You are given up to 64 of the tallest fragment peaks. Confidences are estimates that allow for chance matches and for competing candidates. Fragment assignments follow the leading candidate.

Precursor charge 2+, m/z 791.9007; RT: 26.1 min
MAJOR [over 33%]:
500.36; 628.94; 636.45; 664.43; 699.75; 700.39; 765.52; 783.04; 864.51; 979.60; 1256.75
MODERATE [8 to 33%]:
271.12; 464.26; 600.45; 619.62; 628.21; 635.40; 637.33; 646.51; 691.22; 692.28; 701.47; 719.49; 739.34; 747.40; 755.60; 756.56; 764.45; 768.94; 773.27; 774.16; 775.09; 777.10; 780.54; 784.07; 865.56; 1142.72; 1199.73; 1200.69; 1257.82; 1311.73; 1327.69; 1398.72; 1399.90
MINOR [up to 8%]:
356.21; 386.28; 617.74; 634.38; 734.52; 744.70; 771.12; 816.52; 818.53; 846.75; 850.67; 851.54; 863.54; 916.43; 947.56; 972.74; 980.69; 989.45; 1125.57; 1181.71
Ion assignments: 386.28 [y3]; 500.36 [y4]; 636.45 [y5]; 765.52 [y6]; 864.51 [y7]; 979.60 [y8]; 1142.72 [y9]; 1199.73 [y10]; 600.45 [y10++]; 1256.75 [y11]; 628.94 [y11++]; 1327.69 [y12]; 664.43 [y12++]; 756.56 [y14++]; 719.49 [b8]; 818.53 [b9]; 947.56 [b10]; 1311.73 [b13]; 1125.57 [y9-NH3]; 1181.71 [y10-H2O]; 356.21 [a5]; 699.75 [y13++ or b14++]; 747.40 [y6-H2O or y14-H2O++]; 1398.72 [y13 or b14]; 783.04 [precursor-H2O++]; 637.33 [y5 isotope]; 865.56 [y7 isotope]; 980.69 [y8 isotope]; 1200.69 [y10 isotope]; 1257.82 [y11 isotope]
Candidates, best first:
- ALAAGGYDVEK(+8)NNSR(+10) - almost certain, 99%
Mods: a heavy SILAC label on K11 and a heavy SILAC label on R15
Share of listed intensity explained: 72%
Bond coverage: 12 of 14
Order taken from the database: L2-A3, S14-R15

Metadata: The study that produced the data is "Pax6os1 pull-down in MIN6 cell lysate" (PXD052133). Biological source: Mus musculus. RNA pull-down to identify proteins binding the lncRNA Pax6os1 in the mouse insulinoma beta cell line MIN6. In vitro transcribed aptamer-tagged Pax6os1 or a control Slc16a1 3' UTR RNA was incubated with heavy or light SILAC-labelled MIN6 lysates respectively, and the eluates were mixed and analysed in two replicate sets. Experimental condition: strain: MIN6; material: cell lysate; treatment: RNA pull-down; bait: Pax6os1 (heavy) mixed with Slc16a1 3' UTR control (light). Digestion was done with trypsin. Instrument = Orbitrap Fusion; fragmentation = CID. Low-resolution MS/MS; allow 0.5 m/z on fragment masses.